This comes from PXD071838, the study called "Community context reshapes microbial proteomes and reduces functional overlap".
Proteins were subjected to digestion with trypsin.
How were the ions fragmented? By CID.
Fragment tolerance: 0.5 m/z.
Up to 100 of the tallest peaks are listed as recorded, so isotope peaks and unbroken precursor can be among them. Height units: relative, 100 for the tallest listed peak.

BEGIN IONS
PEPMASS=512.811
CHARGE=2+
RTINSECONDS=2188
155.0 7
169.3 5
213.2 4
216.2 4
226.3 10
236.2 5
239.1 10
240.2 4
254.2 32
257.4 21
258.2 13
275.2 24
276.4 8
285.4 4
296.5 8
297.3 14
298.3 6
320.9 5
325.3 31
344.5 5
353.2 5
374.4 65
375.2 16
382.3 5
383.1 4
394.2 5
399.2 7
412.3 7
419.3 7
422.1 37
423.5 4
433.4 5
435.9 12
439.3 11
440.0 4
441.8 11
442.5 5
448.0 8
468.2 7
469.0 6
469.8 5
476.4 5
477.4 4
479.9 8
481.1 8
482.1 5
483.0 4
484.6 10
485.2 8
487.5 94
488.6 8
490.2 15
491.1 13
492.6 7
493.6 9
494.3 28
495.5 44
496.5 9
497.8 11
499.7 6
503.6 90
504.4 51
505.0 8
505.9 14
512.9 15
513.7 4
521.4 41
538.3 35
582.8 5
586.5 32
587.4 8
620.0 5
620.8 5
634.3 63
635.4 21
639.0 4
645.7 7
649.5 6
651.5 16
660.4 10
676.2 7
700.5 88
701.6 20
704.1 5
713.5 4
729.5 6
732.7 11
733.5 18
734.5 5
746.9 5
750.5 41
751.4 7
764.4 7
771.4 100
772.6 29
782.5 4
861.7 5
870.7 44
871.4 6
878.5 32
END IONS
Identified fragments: 275.2 is y2; 374.4 is y3; 487.5 is y4; 586.5 is y5; 700.5 is y6; 771.4 is y7; 870.7 is y8; 435.9 is y8++; 484.6 is y9++; 254.2 is b3; 325.3 is b4; 439.3 is b5; 538.3 is b6; 651.5 is b7; 750.5 is b8; 878.5 is b9; 236.2 is b3-H2O; 521.4 is b6-NH3; 733.5 is b8-NH3; 861.7 is b9-NH3; 226.3 is a3; 297.3 is a4; 503.6 is precursor-H2O++; 375.2 is y3 13C; 488.6 is y4 13C; 587.4 is y5 13C; 701.6 is y6 13C; 734.5 is b8-NH3 13C; 751.4 is b8 13C; 772.6 is y7 13C
Best candidate: GPVANVLVQK
Chance of being right: 0.99
Explained intensity: 58% | Bonds covered: 9 of 9 | Taxon: Butyrivibrio fibrisolvens | Residues the ladder does not order: none